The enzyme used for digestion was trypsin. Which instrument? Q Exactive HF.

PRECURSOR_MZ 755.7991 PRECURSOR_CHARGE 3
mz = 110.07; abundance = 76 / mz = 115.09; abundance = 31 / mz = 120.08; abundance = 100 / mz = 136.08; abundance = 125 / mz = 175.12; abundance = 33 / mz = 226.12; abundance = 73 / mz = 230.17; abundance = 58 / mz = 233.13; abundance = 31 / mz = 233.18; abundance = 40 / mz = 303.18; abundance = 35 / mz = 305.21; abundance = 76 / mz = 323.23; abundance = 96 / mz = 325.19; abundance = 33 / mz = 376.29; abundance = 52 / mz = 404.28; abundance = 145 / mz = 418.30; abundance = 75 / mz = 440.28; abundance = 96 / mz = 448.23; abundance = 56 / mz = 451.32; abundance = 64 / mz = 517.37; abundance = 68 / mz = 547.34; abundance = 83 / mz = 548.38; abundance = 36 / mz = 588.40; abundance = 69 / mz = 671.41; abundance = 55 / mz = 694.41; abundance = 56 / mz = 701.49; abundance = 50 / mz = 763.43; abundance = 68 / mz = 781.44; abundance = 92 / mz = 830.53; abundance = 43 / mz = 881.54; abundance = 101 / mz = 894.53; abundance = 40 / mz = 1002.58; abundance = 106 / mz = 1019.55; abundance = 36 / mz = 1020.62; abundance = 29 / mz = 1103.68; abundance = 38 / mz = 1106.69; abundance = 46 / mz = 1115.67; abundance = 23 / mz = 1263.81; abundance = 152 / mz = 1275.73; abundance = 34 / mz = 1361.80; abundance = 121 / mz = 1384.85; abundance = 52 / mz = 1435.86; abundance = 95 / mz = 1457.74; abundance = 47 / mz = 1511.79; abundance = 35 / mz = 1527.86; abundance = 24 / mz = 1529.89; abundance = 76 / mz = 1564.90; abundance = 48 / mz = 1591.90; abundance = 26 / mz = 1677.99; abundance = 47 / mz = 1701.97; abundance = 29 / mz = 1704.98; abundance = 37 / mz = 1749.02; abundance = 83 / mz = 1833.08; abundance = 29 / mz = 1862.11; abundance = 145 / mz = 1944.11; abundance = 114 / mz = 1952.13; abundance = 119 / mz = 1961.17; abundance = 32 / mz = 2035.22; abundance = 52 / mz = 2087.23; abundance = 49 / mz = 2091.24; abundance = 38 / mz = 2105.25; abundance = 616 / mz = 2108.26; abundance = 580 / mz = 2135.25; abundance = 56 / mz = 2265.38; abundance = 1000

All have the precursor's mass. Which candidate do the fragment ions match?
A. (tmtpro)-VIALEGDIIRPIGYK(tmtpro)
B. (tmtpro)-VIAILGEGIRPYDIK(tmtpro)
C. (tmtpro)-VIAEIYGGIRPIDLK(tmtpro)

Candidate A: (tmtpro)-VIALEGDIIRPIGYK(tmtpro). The b and y ions that match come to 17 for A, 10 for B and 10 for C.

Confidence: 0.99
Peak assignments: 2265.38 parent, 1263.81 y8, 404.28 b1, 1862.11 y14, 136.08 imm(Y), 1002.58 b7, 881.54 y5, 1435.86 y10, 1749.02 y13, 305.21 intact tag, 588.40 b3, 517.37 b2, 451.32 y1, 671.41 y3, 1384.85 b10, 376.29 a1, 701.49 b4, 1564.90 y11, 1677.99 y12, 830.53 b5, 1020.62 y6-NH3, 1115.67 b8